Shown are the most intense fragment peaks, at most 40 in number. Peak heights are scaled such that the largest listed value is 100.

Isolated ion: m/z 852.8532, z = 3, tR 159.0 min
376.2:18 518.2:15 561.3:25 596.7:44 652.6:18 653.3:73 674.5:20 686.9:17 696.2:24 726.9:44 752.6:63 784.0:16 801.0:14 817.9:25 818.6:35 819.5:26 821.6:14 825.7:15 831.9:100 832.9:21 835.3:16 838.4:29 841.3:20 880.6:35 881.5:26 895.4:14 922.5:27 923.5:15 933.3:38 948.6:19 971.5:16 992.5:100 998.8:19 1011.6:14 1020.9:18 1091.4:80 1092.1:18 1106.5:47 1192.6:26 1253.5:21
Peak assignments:
mz,ion
376.2,y1 +K[TMT6plex]
561.3,y3 +NA
674.5,y4 +L
821.6,y5 +M[Oxidation]
922.5,y6 +T
518.2,y7 2+ +I
895.4,y15 2+
880.6,b6
817.9,b14 2+
998.8,b17 2+ +TM[Oxidation]L
1091.4,b19 2+ +NA
652.6,b11-H2O 2+
696.2,b12-H2O 2+
752.6,b13-H2O 2+
933.3,b16-H2O 2+
923.5,y6 13C
Interpretation: [TMT6plex]-TPIIIIPAATTSLITM[Oxidation]LNAK[TMT6plex]
Probability correct: 90%
Not ruled out: none
Theoretical neutral mass: 2555.5378 Da; Precursor error: -0.0 ppm; From protein: Parafibromin (CDC73, Q6P1J9); Protein positions: 359-378; Neutral mass: 2555.538 Da; Residues whose order the peaks leave open: T1-I5, P7-L13, N18-A19

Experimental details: Species of origin: Homo sapiens. Experimental condition: fraction: 18. Protein cleavage by trypsin. The instrument was Orbitrap Fusion Lumos, and the fragmentation method was CID. Low-resolution MS/MS; allow 0.5 m/z on fragment masses.